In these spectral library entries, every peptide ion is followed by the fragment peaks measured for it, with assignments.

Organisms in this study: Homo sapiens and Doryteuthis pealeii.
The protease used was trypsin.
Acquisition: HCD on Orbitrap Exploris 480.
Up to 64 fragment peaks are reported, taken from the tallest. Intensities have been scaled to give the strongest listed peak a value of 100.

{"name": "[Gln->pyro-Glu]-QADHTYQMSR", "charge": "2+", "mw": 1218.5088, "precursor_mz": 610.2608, "peak_list": [[129.066,8],[129.102,83],[133.043,16],[136.075,34,"Y immonium"],[141.102,13],[156.102,8],[158.092,11,"y1-NH3"],[174.055,9],[175.119,43,"y1"],[200.139,11],[201.123,100],[225.098,8],[226.155,9],[229.118,9],[239.113,10],[240.098,18],[262.151,10,"y2"],[264.108,8],[282.119,23],[296.106,23],[346.167,7],[346.668,8],[353.157,9],[369.140,11],[386.214,10],[393.192,14,"y3"],[407.167,47,"a4"],[435.162,33,"b4"],[450.211,9],[452.708,21,"y7-H2O++"],[461.713,14,"y7++"],[490.203,7],[508.214,7,"a5"],[518.198,14,"b5-H2O"],[521.249,24,"y4"],[536.209,20,"b5"],[556.245,7],[561.245,10],[570.263,36],[571.309,9],[592.249,9],[592.747,9],[601.256,51,"p-H2O++"],[634.260,37],[646.354,9],[676.281,9],[684.312,57,"y5"],[689.338,11],[707.821,9],[708.312,9],[737.864,11],[739.818,9],[740.312,9],[762.360,7],[767.348,8,"y6-H2O"],[785.360,73,"y6"],[827.328,10,"b7"],[833.390,8],[848.410,10],[849.412,16],[884.422,7],[916.464,10],[962.499,11],[1141.611,9]]}
Probability correct: 0.99

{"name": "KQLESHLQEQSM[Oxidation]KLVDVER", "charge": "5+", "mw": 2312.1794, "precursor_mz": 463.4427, "peak_list": [[171.076,8],[173.128,12],[175.119,75,"y1"],[185.165,7],[187.107,23,"int. VD-CO"],[197.165,9],[202.119,7,"y3++"],[212.139,9],[215.102,9,"int. VD"],[225.098,9,"int. SH"],[235.074,12,"int. SM[Oxidation]"],[239.150,10,"b2-H2O"],[240.133,14,"b2-NH3"],[257.161,8,"b2"],[269.124,7],[286.151,18,"y2-H2O"],[287.135,10,"y2-NH3"],[304.161,100,"y2"],[338.182,7,"int. SHL"],[345.223,7],[348.195,9],[360.028,7],[362.192,20,"b6++"],[366.016,7],[370.245,7,"b3"],[403.229,75,"y3"],[404.738,9],[411.164,9],[418.732,11,"b7++"],[427.248,13],[468.765,7],[482.763,22,"b8++"],[495.588,7],[500.246,7,"y4-H2O"],[501.594,8],[501.926,10],[503.271,7,"y8++"],[507.267,11],[514.789,7,"y9-CH4SO++"],[518.256,88,"y4"],[538.775,8,"b9-NH3++"],[546.788,17,"y9++"],[547.285,29,"b9++"],[550.276,10],[555.798,23],[560.293,8],[566.296,9,"b14+++"],[570.307,7],[586.315,7,"b5"],[599.315,9,"b15+++"],[602.307,7,"b10-H2O++"],[611.316,11,"b10++"],[617.324,37,"y5"],[630.357,11],[654.832,7,"b11++"],[687.839,8],[705.364,9,"b6-H2O"],[708.366,8],[719.345,8,"b12-H2O++"],[723.377,26,"b6"],[728.351,11,"b12++"],[730.408,29,"y6"],[836.459,16,"b7"],[858.501,11,"y7"]]}
Probability correct: 0.99

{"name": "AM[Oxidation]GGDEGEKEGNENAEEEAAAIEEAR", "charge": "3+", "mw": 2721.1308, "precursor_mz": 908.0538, "peak_list": [[201.086,10,"int. AE"],[202.053,32],[219.079,37,"b2"],[241.082,10,"int. EE-H2O"],[246.156,24,"y2"],[259.092,14,"int. EE"],[280.165,26],[298.176,9],[330.130,10,"int. AEE"],[345.187,9],[355.198,12],[375.198,13,"y3"],[387.198,29],[408.260,8],[426.270,9],[448.148,11,"b5"],[477.281,9],[504.241,43,"y4"],[583.810,12],[584.313,18],[617.324,53,"y5"],[624.292,10],[684.367,28],[688.361,88,"y6"],[718.274,9],[744.780,9,"b15-NH3++"],[749.377,9],[753.294,18,"b15++"],[753.388,10],[759.398,100,"y7"],[761.910,11],[763.252,9,"b8"],[771.397,14],[809.773,14],[810.396,16],[830.435,97,"y8"],[836.422,17],[842.093,13],[842.427,65],[848.434,10],[869.082,17],[875.087,58],[959.478,72,"y9"],[976.016,13],[1010.522,12],[1020.391,9,"b10"],[1025.001,11],[1050.500,11],[1059.013,8],[1059.520,13],[1070.516,12,"y10-H2O"],[1073.474,11,"y20++"],[1088.519,87,"y10"],[1097.590,12],[1098.600,13],[1138.003,9,"y21++"],[1199.559,12,"y11-H2O"],[1217.566,57,"y11"],[1244.027,12,"y24-NH3++"],[1252.535,30,"y24++"],[1288.607,30,"y12"],[1320.498,9,"b13"],[1402.644,17,"y13"],[1702.754,10,"y16"]]}
Probability correct: 0.99